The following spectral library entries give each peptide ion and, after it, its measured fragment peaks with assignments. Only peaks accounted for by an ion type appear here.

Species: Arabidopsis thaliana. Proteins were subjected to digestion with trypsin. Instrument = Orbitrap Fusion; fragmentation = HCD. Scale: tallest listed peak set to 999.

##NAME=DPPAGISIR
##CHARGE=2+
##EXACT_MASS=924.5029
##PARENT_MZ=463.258
713.432,999 y7
185.092,576 a2
616.375,350 y6
545.341,159 y5
405.746,147 y8²⁺
213.089,142 b2
357.218,126 y7²⁺
175.118,124 y1
88.039,86 a1
Posterior probability: 0.99